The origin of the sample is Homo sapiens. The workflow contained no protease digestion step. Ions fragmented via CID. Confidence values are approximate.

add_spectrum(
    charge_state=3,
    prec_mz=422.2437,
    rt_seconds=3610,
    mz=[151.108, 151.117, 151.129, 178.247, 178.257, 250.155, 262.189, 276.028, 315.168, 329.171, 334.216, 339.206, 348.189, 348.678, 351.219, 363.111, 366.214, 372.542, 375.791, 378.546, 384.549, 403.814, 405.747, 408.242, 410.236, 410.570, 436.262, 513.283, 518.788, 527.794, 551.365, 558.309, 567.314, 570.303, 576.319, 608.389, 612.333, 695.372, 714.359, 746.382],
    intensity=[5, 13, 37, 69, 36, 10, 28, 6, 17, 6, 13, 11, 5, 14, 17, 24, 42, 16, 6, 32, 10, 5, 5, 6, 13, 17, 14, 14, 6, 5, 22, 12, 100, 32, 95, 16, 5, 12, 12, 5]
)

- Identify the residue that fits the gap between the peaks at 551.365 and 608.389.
  Delta = 57.024; match: glycine (G) (residue mass 57.021).

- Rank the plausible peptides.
  1. LPRALGSGFPHL - confident

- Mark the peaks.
  internal LGSG 315.168, y_6++ 329.171, b_7-H2O++ 339.206, y_7-H2O++ 348.678, y_3+ 366.214, y_11+++ 384.549, y_4+ 513.283, y_10-H2O++ 518.788, y_10++ 527.794, b_5+ 551.365, b_11-H2O++ 558.309, b_11++ 567.314, y_5+ 570.303, y_11++ 576.319, b_6+ 608.389, y_7+ 714.359